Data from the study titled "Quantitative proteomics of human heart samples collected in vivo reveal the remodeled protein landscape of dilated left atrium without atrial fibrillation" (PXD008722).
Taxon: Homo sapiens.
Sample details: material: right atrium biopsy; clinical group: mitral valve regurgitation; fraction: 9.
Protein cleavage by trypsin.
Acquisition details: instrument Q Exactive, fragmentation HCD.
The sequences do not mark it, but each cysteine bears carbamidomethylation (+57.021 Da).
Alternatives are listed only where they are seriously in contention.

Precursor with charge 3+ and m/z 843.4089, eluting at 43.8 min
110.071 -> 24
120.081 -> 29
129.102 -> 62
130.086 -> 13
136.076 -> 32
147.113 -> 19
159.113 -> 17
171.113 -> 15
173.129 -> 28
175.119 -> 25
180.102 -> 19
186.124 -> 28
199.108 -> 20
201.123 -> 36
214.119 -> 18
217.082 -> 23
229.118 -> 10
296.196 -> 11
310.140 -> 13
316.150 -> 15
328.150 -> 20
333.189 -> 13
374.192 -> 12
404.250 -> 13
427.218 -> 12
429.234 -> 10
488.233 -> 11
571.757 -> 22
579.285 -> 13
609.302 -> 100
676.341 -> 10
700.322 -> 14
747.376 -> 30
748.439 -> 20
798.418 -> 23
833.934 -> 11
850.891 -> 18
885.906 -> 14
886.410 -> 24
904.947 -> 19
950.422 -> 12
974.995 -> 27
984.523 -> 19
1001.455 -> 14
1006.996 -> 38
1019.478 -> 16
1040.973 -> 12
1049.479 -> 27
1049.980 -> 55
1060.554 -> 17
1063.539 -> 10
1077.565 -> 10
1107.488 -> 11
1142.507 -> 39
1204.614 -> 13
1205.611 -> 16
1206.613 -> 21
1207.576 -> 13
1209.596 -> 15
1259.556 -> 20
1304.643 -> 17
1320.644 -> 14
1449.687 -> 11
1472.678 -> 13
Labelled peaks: 175.119 [y1 +R], 748.439 [y6], 1077.565 [y9 +QNS], 1206.613 [y10 +E], 904.947 [y16^2], 1006.996 [y18^2 +GF], 1063.539 [y19^2 +L], 217.082 [b2 +TD], 974.995 [y18-64^2], 120.081 [Imm-F], 136.076 [Imm-Y]
Putative IDs:
- TDEGLGFNVM[+15.9949]GGKEQNSPIYISR (confidence 90%)
Modifications: oxidation on M10 | Precursor error: +1.4 ppm